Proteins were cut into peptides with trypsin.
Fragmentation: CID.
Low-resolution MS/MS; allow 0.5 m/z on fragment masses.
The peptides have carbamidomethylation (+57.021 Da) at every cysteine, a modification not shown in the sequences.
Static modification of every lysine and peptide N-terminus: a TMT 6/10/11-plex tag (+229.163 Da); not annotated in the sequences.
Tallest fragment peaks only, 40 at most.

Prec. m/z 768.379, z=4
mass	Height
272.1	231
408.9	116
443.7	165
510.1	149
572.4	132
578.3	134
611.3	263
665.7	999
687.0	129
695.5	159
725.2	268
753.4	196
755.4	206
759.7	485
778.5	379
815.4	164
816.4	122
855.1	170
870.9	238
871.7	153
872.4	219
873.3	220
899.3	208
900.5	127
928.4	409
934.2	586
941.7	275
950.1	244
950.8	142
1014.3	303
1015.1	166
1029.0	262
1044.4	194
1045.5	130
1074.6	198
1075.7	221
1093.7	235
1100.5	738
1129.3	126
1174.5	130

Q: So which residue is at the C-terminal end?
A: R, arginine.

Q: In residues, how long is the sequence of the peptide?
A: Residue count: 25.

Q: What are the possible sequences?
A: {"LQTDQAEASRPQWGTQGDFNTTHPR": "99%"}

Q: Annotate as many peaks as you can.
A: y2 (272.1), y4 (510.1), b3 (572.4), y5 (611.3), y12^2 (665.7), y6 (725.2), b5 (815.4), b13^2 (870.9), y7 (872.4), b14^2 (899.3), b15^2 (950.1), b16^2 (1014.3), y9 (1044.4), y9 M+1 (1045.5), b18^2 (1100.5)

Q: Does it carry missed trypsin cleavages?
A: None.

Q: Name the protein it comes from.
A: Calcium-dependent secretion activator 2 (Cadps2, Q8BYR5, Mus musculus), residues 401 to 425.